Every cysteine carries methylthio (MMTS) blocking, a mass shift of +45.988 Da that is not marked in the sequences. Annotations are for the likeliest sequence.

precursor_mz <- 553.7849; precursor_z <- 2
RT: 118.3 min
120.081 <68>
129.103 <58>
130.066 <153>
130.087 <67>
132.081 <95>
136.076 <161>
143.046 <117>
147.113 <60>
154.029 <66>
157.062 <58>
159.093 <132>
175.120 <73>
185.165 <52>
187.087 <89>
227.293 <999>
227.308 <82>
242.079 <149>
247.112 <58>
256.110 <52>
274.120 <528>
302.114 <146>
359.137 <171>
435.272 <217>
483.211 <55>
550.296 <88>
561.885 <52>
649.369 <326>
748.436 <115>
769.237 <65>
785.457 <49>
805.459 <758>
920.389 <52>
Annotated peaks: 175.120 = y1, 435.272 = y3, 550.296 = y4, 649.369 = y5, 748.436 = y6, 805.459 = y7, 302.114 = b2, 359.137 = b3, 274.120 = a2, 120.081 = F immonium, 159.093 = W immonium
Candidate sequences:
1. DWGVVDLFR, firm
Elemental formula: C52H75N13O14; Calculated mass: 1105.5556 Da; Bonds covered: 6 of 8; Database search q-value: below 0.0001; Precursor neutral mass: 1105.555 Da; Residues whose order the peaks leave open: D1-W2, L7-F8

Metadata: The sample was obtained from Arabidopsis thaliana. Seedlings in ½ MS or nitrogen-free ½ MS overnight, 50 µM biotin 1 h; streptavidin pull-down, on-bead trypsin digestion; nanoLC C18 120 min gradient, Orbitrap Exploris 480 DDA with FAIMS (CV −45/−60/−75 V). Experimental condition: strain: Col-0; material: seedlings, 7-day-old; extract: streptavidin pull-down of biotinylated proteins, on-bead trypsin digest. Protein cleavage by trypsin. Setup: Orbitrap Exploris 480, HCD.